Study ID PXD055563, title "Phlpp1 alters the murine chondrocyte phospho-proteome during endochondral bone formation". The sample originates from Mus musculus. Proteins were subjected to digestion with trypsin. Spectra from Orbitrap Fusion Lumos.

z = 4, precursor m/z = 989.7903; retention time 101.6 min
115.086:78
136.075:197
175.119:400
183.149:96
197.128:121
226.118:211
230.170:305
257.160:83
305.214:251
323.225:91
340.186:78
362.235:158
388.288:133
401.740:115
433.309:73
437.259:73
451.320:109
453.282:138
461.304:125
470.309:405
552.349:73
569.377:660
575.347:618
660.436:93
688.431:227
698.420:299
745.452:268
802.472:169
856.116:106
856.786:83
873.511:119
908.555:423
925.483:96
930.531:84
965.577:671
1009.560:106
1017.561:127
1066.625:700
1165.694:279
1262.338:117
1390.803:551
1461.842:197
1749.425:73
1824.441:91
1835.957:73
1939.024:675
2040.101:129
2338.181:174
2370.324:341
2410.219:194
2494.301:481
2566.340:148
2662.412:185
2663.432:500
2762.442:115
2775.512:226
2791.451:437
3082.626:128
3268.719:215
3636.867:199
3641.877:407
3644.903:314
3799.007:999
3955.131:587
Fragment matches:
136.075  immonium Y
175.119  y1
197.128  int(VP)
226.118  int(PQ)
257.160  y2-NH3
305.214  intact tag
340.186  int(PIE)
362.235  b1
433.309  a2
453.282  y4-NH3
461.304  b2
470.309  y4
552.349  y5-NH3
569.377  y5
575.347  b3
660.436  a4
688.431  b4
698.420  y6
745.452  b5
802.472  b6
873.511  b7
908.555  y8
930.531  b8
965.577  y9
1017.561  b9
1066.625  y10
1165.694  y11
1390.803  y13
1461.842  y14
2040.101  b14
2566.340  b19
2791.451  b21
3268.719  y28
Candidate peptides:
1. [TMTpro]-GVNIGGAGSYIYEK[TMTpro]PQTEAPQVTGPIEVPVVR, carrying a sodium ion in place of a proton (+21.982 Da) at an undetermined site (0.90)
Precursor neutral mass: 3955.132 Da